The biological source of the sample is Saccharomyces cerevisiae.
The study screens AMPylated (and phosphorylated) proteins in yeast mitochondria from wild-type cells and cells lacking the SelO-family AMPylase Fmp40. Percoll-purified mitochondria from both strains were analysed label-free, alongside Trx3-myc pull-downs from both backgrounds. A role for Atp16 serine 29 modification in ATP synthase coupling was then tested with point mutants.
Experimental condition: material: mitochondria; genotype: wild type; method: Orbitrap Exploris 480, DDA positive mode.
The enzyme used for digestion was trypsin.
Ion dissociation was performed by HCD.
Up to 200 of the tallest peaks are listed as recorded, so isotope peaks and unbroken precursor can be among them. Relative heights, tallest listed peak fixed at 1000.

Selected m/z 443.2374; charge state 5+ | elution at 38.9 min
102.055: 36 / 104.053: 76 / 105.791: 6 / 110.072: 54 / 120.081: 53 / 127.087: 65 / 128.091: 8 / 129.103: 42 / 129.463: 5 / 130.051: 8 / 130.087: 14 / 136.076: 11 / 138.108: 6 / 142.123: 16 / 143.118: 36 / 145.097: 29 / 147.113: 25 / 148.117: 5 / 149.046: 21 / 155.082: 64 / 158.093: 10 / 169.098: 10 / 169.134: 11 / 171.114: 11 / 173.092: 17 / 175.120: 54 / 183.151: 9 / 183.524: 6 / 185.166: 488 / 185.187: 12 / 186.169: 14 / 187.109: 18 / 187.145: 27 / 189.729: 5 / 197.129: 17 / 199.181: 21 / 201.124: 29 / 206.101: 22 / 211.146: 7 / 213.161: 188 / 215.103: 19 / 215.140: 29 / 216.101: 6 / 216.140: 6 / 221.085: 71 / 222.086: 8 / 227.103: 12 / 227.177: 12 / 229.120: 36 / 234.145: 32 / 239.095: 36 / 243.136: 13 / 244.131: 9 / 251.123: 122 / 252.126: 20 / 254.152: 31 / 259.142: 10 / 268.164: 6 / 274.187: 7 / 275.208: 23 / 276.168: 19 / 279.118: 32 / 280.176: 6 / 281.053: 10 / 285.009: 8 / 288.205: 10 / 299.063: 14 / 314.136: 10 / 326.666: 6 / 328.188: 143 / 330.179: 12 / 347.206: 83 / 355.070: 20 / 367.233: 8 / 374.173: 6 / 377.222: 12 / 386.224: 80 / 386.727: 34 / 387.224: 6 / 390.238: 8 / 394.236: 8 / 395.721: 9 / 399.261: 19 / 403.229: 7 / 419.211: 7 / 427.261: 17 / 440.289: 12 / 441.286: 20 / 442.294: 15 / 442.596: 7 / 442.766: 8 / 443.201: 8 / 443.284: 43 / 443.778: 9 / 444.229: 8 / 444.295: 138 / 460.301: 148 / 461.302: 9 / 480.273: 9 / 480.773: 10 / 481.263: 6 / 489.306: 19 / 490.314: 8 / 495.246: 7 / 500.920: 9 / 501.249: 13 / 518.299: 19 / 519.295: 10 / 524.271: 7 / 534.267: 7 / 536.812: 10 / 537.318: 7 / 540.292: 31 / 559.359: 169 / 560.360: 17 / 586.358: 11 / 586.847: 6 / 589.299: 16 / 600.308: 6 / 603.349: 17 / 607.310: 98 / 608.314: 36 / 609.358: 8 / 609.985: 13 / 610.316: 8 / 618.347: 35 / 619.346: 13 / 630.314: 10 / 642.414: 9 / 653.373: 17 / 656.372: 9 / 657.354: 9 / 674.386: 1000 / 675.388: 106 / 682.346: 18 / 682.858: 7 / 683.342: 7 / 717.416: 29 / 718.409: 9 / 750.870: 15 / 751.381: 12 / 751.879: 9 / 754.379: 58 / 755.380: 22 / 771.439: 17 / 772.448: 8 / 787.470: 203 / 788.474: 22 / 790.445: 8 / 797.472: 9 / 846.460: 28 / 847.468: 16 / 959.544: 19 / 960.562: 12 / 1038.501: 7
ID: LTAVDLVHSQTGAEHLHIDR - good, 90%
Formula: C95H154N30O31
Error: +5.0 ppm
Share of listed intensity explained: 7%
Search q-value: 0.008
Protein match: Presequence protease, mitochondrial (CYM1, P32898)
Stretches of unproven order: L1-T2, A3-V7, S9-T11, G12-E14, I18-D19
What each peak is:
y1	175.120
y3	403.229
y4	540.292
y5	653.373
y6^2	395.721
y9^2	524.271
y12^2	682.346
y13^2	750.870
y13^3	500.920
b2	215.140
y1-NH3	158.093
y11-NH3^2	630.314
b2-H2O	197.129
b3-H2O	268.164
b4-H2O	367.233
a2	187.145
E immonium	102.055
H immonium	110.072
Probably co-isolated: VLDVLATR, 2+, precursor 443.77. Ions: b2 213.161, y2 276.168, b3 328.188, y3 347.206, y5 559.359, y6 674.386, y7 787.470